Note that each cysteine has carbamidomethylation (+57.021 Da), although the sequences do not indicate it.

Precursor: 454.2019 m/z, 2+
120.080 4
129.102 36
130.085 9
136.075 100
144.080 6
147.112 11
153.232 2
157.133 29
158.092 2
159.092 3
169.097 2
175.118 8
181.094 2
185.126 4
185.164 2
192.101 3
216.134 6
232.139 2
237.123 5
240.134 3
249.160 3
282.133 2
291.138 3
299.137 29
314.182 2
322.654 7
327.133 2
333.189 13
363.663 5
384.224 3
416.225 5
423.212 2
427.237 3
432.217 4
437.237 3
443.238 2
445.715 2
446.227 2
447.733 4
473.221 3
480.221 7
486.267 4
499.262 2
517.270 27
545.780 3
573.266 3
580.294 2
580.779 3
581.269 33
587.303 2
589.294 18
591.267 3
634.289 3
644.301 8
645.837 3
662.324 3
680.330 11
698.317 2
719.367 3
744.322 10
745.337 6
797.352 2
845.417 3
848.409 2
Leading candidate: YYTM[+15.9949]TGR
Conf.: firm, 99%
Error: -1.4 ppm | Share of listed intensity explained: 50% | Backbone bonds with an ion: 5 of 6 | Organism: Caenorhabditis elegans | Order taken from the database: none
Fragment matches: immonium Y at 136.075, y5 at 581.269, a2 at 299.137, y5-CH4SO at 517.270, y3 at 333.189, y6-CH4SO at 680.330, y1 at 175.118, y4 at 480.221, y6-H2O^2 at 363.663, y4-CH4SO at 416.225, y5^2 at 291.138, y2 at 232.139, y1-NH3 at 158.092, b2 at 327.133, y5-H2O^2 at 282.133

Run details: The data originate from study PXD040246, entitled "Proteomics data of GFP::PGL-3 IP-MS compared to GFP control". Biological source: Caenorhabditis elegans. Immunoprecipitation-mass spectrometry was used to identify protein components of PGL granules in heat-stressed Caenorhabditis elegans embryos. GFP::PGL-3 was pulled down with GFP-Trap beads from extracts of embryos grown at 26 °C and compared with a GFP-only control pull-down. Conditions of this sample: material: embryos; treatment: heat stress (26 °C); extract: GFP-Trap immunoprecipitation. enzyme=trypsin. The spectra come from Orbitrap Exploris 480, and fragmentation was by HCD.